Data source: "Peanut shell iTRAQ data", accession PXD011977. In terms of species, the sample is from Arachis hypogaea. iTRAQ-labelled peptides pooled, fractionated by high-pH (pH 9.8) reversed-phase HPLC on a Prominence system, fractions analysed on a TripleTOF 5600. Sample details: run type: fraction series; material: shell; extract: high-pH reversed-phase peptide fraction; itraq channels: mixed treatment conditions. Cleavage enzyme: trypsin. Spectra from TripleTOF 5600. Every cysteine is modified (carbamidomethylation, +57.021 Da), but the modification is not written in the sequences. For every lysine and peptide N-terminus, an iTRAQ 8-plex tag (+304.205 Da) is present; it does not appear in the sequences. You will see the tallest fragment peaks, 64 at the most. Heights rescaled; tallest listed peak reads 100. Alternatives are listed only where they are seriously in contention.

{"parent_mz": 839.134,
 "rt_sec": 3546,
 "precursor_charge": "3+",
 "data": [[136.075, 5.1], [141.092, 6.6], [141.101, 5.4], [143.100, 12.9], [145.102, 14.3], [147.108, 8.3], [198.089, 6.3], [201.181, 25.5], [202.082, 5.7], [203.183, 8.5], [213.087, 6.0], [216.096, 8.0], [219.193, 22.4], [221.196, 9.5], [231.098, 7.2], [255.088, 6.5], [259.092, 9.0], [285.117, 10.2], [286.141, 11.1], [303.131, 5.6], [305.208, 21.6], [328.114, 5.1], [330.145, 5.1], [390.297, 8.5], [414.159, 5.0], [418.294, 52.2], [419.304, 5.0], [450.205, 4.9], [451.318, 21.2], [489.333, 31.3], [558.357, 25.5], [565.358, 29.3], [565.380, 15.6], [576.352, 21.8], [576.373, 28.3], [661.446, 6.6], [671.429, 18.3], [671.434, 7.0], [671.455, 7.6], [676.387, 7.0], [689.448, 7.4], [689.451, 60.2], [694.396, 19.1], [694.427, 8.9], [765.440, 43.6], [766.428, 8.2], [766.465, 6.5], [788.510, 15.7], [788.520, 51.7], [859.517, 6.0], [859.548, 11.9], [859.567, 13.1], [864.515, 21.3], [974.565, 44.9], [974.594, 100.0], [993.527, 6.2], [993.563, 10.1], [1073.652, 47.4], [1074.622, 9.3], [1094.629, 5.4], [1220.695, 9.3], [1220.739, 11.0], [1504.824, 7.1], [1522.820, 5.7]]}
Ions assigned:
451.32: y1
565.36: y2
694.40: y3
765.44: y4
864.52: y5
993.56: y6
418.29: b1
489.33: b2
576.37: b3
689.45: b4
788.52: b5
859.55: b6
974.59: b7
1073.65: b8
1220.74: b9
1522.82: b12
676.39: y3-H2O
558.36: b3-H2O
671.43: b4-H2O
1504.82: b12-H2O
390.30: a1
202.08: internal SN
213.09: internal TE-H2O
231.10: internal TE
285.12: internal SNT-H2O
286.14: internal VAD
303.13: internal SNT
Best match: IASLVADVFSNTEVAENK
Certainty: very high, 99%
Chemical formula: C97[13C]14H183N27[15N]2O36; Matched intensity: 61%; Bonds covered: 15 of 17; Protein match: NAD(P)-binding domain-containing protein (Ahy_B03g068348, A0A445A9P7); Taxon: Arachis hypogaea; Observed mass: 2514.380 Da